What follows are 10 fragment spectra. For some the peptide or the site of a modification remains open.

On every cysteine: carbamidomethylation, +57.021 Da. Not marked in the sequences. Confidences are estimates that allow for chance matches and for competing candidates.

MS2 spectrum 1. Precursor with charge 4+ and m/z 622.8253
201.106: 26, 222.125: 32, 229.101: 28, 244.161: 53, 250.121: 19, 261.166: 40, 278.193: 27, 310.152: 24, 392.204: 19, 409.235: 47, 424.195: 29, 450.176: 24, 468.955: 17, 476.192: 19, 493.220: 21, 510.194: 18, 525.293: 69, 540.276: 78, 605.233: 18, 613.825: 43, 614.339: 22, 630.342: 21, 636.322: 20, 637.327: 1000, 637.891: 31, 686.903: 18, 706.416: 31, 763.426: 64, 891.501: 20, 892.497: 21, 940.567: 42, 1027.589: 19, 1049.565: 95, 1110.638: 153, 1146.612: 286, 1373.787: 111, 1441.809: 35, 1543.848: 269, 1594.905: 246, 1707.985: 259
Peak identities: 278.19 = y2, 409.24 = y3, 540.28 = y4, 637.33 = y5, 630.34 = b6, 1373.79 = b13, 261.17 = y2-NH3, 392.20 = y3-NH3, 1543.85 = b15-H3PO4, 201.11 = int. PM-CO, 229.10 = int. PM
Proposed peptide: GDEK[+4.0251]PVASVR[+6.0201]PVQST[+79.9663]PIPMMPR[+6.0201]
Posterior probability: 0.60
Alternatives: GDEK[+4.0251]PVASVR[+6.0201]PVQS[+79.9663]TPIPMMPR[+6.0201] [0.25]
Same sequence; the site is what is uncertain.
Species: Homo sapiens; Measured neutral mass: 2487.272 Da

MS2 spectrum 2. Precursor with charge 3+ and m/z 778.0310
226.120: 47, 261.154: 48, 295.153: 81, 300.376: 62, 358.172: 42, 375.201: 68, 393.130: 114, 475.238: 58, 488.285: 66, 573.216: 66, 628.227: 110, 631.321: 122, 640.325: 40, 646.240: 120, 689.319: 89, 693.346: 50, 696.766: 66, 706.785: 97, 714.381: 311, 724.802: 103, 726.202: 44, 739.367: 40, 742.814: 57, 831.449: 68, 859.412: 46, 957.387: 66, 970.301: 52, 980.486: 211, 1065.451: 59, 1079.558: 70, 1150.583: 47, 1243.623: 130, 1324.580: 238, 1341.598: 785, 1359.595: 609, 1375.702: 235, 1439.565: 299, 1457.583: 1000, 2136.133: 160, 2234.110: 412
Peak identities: 693.35 = y6, 980.49 = y9, 1079.56 = y10, 1150.58 = y11, 1375.70 = y13, 831.45 = y16(2+), 957.39 = b8, 475.24 = y4-NH3, 631.32 = y12-NH3(2+), 573.22 = b5-H3PO4, 859.41 = b8-H3PO4
Proposed peptide: S[+79.9663]R[+6.0201]SSS[+79.9663]PGK[+4.0251]PQAVSSLNSSHSR[+6.0201]
Posterior probability: 0.35
Alternatives: SR[+6.0201]SS[+79.9663]S[+79.9663]PGK[+4.0251]PQAVSSLNSSHSR[+6.0201] [0.15]; SR[+6.0201]S[+79.9663]SS[+79.9663]PGK[+4.0251]PQAVSSLNSSHSR[+6.0201] [0.15]; S[+79.9663]R[+6.0201]S[+79.9663]SSPGK[+4.0251]PQAVSSLNSSHSR[+6.0201] [0.10]; something unlisted [0.25]
Same sequence; the site is what is uncertain.
Measured neutral mass: 2331.071 Da

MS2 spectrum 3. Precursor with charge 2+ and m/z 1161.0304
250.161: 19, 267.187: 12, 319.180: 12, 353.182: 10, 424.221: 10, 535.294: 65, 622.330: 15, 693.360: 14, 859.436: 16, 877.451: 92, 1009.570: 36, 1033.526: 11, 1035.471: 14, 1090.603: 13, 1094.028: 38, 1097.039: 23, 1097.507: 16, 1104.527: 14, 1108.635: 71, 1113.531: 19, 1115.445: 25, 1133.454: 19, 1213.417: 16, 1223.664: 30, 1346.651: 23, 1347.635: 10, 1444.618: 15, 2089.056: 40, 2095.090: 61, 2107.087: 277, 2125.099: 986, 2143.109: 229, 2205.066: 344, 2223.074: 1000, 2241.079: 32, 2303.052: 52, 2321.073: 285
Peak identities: 535.29 = y4, 622.33 = y5, 693.36 = y6, 877.45 = y8, 1009.57 = y9, 1108.64 = y10, 1223.66 = y11, 250.16 = b2, 1213.42 = b10, 1444.62 = b12, 859.44 = y8-H2O, 319.18 = b3-H3PO4, 1115.45 = b10-H3PO4, 1346.65 = b12-H3PO4
Proposed peptide: SR[+6.0201]S[+79.9663]GSS[+79.9663]QELDVK[+4.0251]PSASPQER[+6.0201]
Posterior probability: 0.35
Alternatives: SR[+6.0201]S[+79.9663]GS[+79.9663]SQELDVK[+4.0251]PSASPQER[+6.0201] [0.35]; SR[+6.0201]SGS[+79.9663]S[+79.9663]QELDVK[+4.0251]PSASPQER[+6.0201] [0.10]; something unlisted [0.20]
Same sequence; the site is what is uncertain.
Measured neutral mass: 2320.046 Da

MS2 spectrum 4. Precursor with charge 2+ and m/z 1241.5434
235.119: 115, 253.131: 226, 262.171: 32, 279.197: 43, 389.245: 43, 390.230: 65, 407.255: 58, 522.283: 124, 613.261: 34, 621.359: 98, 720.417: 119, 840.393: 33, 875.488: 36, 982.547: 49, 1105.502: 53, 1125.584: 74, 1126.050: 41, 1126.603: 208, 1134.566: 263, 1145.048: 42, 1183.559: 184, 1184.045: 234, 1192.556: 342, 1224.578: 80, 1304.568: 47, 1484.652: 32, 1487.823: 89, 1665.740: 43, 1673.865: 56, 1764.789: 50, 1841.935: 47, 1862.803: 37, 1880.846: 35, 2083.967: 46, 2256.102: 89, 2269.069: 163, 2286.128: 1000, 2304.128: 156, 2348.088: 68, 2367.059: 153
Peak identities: 279.20 = y2, 407.26 = y3, 522.28 = y4, 621.36 = y5, 720.42 = y6, 982.55 = y8, 1487.82 = y12, 1673.87 = y14, 2083.97 = y18, 262.17 = y2-NH3, 389.25 = y3-H2O, 390.23 = y3-NH3, 1841.94 = y16-H2O, 1105.50 = y20-H2O(2+), 1862.80 = b18-H3PO4, 1192.56 = precursor-H3PO4(2+)
Proposed peptide: S[+79.9663]SGSGS[+79.9663]SVADER[+6.0201]VDYVVVDQQK[+4.0251]
Posterior probability: 0.15
Alternatives: S[+79.9663]SGSGSS[+79.9663]VADER[+6.0201]VDYVVVDQQK[+4.0251] [0.15]; S[+79.9663]S[+79.9663]GSGSSVADER[+6.0201]VDYVVVDQQK[+4.0251] [0.10]; S[+79.9663]SGS[+79.9663]GSSVADER[+6.0201]VDYVVVDQQK[+4.0251] [0.10]; something unlisted [0.50]
Same sequence; the site is what is uncertain.
Measured neutral mass: 2481.072 Da

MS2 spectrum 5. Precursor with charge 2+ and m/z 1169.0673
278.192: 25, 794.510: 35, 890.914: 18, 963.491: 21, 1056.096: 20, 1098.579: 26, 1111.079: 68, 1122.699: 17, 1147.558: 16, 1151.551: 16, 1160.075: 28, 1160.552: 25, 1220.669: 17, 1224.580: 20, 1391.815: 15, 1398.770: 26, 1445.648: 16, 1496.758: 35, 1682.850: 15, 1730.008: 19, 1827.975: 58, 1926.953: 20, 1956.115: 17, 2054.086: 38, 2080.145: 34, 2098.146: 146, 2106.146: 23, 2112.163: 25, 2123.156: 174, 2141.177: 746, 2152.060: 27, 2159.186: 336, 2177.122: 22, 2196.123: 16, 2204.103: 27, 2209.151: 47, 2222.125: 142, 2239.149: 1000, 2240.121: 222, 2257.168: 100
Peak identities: 278.19 = y2, 794.51 = y7, 1220.67 = y10, 963.49 = y17(2+), 2152.06 = y19, 1122.70 = y10-H3PO4, 1827.98 = y17-H3PO4, 2054.09 = y19-H3PO4, 1445.65 = b14-H3PO4, 1160.08 = precursor-H2O(2+), 1160.55 = precursor-NH3(2+)
Proposed peptide: GQPEGPLPSSS[+79.9663]PR[+6.0201]S[+79.9663]PSGLR[+6.0201]PR[+6.0201]
Posterior probability: 0.55
Alternatives: GQPEGPLPS[+79.9663]SSPR[+6.0201]S[+79.9663]PSGLR[+6.0201]PR[+6.0201] [0.15]; GQPEGPLPSS[+79.9663]SPR[+6.0201]S[+79.9663]PSGLR[+6.0201]PR[+6.0201] [0.10]; something unlisted [0.20]
Same sequence; the site is what is uncertain.
Species: Homo sapiens; Measured neutral mass: 2336.120 Da

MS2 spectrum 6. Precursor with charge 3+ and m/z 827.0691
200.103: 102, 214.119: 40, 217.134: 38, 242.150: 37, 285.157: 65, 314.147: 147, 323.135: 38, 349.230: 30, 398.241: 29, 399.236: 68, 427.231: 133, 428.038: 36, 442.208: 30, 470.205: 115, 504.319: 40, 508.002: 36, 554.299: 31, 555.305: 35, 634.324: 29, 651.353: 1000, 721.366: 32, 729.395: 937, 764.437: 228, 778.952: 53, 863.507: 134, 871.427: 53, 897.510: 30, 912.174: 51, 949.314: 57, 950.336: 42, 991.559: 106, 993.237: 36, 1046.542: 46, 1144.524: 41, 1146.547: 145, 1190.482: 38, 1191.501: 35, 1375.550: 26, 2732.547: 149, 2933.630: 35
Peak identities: 554.30 = y5, 651.35 = y6, 764.44 = y7, 863.51 = y8, 991.56 = y9, 200.10 = b2, 314.15 = b3, 427.23 = b4, 1375.55 = b12, 721.37 = b7-H3PO4, 399.24 = a4, 242.15 = int. LQ
Proposed peptide: AQNLPQS[+79.9663]PENTDLQVIPGSQTR[+6.0201]
Posterior probability: 0.80
Alternatives: AQNLPQSPENT[+79.9663]DLQVIPGSQTR[+6.0201] [0.05]
Same sequence; the site is what is uncertain.
Species: Homo sapiens; Measured neutral mass: 2478.185 Da

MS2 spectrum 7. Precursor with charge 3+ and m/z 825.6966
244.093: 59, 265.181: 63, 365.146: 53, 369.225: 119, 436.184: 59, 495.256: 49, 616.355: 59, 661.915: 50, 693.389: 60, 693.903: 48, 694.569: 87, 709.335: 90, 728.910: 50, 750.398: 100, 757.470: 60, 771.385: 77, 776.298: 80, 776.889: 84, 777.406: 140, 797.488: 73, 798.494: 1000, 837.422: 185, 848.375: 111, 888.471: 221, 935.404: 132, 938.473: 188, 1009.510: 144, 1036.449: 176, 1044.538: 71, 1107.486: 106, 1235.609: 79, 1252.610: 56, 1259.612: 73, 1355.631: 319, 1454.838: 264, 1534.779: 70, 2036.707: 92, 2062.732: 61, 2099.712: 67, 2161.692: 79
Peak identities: 848.38 = y8, 935.40 = y9, 1036.45 = y10, 1107.49 = y11, 244.09 = b2, 888.47 = b8, 750.40 = y8-H3PO4, 837.42 = y9-H3PO4, 938.47 = y10-H3PO4, 1009.51 = y11-H3PO4, 1235.61 = y13-H3PO4
Proposed peptide: NEK[+4.0251]PTQSVSS[+79.9663]PEATSGSTGS[+79.9663]VEK[+4.0251]
Posterior probability: 0.30
Alternatives: NEK[+4.0251]PTQSVSS[+79.9663]PEATSGS[+79.9663]TGSVEK[+4.0251] [0.20]; NEK[+4.0251]PTQSVSS[+79.9663]PEATSGST[+79.9663]GSVEK[+4.0251] [0.15]; NEK[+4.0251]PTQSVS[+79.9663]SPEATSGSTGS[+79.9663]VEK[+4.0251] [0.10]; something unlisted [0.25]
Same sequence; the site is what is uncertain.
Measured neutral mass: 2474.068 Da

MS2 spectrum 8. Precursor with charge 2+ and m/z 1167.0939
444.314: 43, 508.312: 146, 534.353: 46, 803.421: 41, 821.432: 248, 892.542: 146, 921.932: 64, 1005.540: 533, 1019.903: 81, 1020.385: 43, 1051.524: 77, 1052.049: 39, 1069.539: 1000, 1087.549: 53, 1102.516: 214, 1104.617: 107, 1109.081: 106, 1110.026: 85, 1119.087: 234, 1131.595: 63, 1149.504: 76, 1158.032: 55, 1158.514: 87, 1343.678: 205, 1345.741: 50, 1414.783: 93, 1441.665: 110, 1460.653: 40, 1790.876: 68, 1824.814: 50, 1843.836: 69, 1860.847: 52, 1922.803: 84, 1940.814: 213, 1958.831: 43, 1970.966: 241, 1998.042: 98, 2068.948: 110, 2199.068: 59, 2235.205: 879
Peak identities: 821.43 = y8, 1158.51 = y11, 1441.67 = y14, 2068.95 = y21, 534.35 = b5, 892.54 = b9, 1104.62 = b11, 1345.74 = b14, 803.42 = y8-H2O, 1131.60 = y12-H3PO4, 1343.68 = y14-H3PO4, 1970.97 = y21-H3PO4, 1052.05 = y22-H3PO4(2+), 1414.78 = b15-H3PO4, 1998.04 = b21-H3PO4
Proposed peptide: K[+4.0251]K[+4.0251]PGDASSLPDAGLS[+79.9663]PGSQVDSK[+4.0251]
Posterior probability: 0.90
Alternatives: none
Species: Homo sapiens; Measured neutral mass: 2332.173 Da; Residues the ladder does not order: P3-D5, A6-L9, P10-D11, G13-L14, P16-K23

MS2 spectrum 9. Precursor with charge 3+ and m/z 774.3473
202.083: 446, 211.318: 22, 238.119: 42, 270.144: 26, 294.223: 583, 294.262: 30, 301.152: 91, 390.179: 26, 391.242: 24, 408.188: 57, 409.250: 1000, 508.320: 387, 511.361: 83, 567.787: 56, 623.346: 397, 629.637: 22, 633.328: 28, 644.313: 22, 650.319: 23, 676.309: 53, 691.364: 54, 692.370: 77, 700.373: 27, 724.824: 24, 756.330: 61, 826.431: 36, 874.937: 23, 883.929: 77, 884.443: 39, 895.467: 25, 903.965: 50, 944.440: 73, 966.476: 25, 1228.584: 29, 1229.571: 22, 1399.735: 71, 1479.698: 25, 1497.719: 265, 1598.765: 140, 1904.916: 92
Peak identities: 511.36 = y4, 692.37 = y5, 1228.58 = y11, 650.32 = y12(2+), 1497.72 = y14, 1598.77 = y15, 883.93 = y17(2+), 202.08 = b2, 301.15 = b3, 1399.74 = y14-H3PO4, 1479.70 = y14-H2O, 700.37 = y14-H3PO4(2+), 874.94 = y17-H2O(2+), 270.14 = int. PAT
Proposed peptide: SNVSS[+79.9663]PATPTASSSSSTT[+79.9663]PTR[+6.0201]K[+4.0251]
Posterior probability: 0.50
Alternatives: SNVS[+79.9663]SPATPTASSSSSTT[+79.9663]PTR[+6.0201]K[+4.0251] [0.15]; something unlisted [0.35]
Same sequence; the site is what is uncertain.
Measured neutral mass: 2320.020 Da

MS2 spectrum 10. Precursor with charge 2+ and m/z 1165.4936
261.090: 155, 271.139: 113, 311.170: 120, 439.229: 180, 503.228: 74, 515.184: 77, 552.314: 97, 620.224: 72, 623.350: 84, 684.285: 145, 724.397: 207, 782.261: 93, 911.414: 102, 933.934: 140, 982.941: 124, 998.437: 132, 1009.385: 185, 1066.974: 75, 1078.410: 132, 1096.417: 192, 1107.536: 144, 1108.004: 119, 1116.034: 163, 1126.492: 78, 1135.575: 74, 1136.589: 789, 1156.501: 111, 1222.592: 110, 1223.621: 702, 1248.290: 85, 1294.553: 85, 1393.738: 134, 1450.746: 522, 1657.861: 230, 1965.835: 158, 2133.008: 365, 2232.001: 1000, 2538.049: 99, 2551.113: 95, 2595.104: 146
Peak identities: 311.17 = y2, 439.23 = y3, 552.31 = y4, 623.35 = y5, 724.40 = y6, 1136.59 = y10, 1223.62 = y11, 1393.74 = y13, 1450.75 = y14, 782.26 = b7-H3PO4, 1009.39 = b10-H3PO4, 1096.42 = b11-H3PO4, 1156.50 = precursor-H2O(2+)
Proposed peptide: S[+79.9663]ESTDS[+79.9663]LGGLSPSEVTAIQCK[+4.0251]
Posterior probability: 0.35
Alternatives: S[+79.9663]ES[+79.9663]TDSLGGLSPSEVTAIQCK[+4.0251] [0.25]; S[+79.9663]EST[+79.9663]DSLGGLSPSEVTAIQCK[+4.0251] [0.20]; something unlisted [0.20]
Same sequence; the site is what is uncertain.
Measured neutral mass: 2328.973 Da

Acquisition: The sample was taken from Homo sapiens. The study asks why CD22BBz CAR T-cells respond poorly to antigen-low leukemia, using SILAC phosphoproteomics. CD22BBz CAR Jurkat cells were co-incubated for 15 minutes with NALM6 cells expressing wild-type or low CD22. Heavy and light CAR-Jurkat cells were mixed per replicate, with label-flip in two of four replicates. The protease here was trypsin. MS/MS acquired on Q Exactive HF-X. Charge deconvolution was applied to those fragments whose charge was readable.